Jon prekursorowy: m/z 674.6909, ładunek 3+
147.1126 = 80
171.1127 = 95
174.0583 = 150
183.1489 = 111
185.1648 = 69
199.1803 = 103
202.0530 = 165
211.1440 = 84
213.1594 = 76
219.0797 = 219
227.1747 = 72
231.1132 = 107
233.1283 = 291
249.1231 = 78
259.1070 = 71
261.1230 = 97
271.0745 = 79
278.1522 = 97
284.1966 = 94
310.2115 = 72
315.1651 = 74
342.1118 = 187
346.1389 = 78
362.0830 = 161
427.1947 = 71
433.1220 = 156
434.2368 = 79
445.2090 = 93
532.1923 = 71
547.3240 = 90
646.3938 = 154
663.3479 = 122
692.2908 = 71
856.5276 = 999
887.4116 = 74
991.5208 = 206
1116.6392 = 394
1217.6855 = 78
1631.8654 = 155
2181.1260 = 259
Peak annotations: 147.1126 -> y1; 249.1231 -> a2; 259.1070 -> b2-H2O; 310.2115 -> internal PIV; 346.1389 -> b3-H2O; 434.2368 -> y3; 445.2090 -> b4-H2O; 547.3240 -> y4; 646.3938 -> y5; 692.2908 -> b6; 856.5276 -> y7; 1116.6392 -> y9; 1217.6855 -> y10
ID: EFSVNDITPYPIVLTWK
Probability correct: 99%
Modified residues: none
Formula: C97H144N20O27
Calculated monoisotopic mass: 2021.0510 Da
Error: -0.1 ppm
Bonds covered: 8 of 16
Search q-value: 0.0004
Source protein: Uncharacterized protein (NEMVEDRAFT_v1g233881, A7RFJ9)
Residues: 389-405
Residues whose order the peaks leave open: E1-D6, P9-Y10, P11-I12, T15-W16

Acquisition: Sampled organism(s): Nematostella vectensis. Proteolysis: trypsin. The experiment used Q Exactive as its mass spectrometer. The peak lists were processed by MaxQuant, which moves fragments of known charge to their 1+ m/z.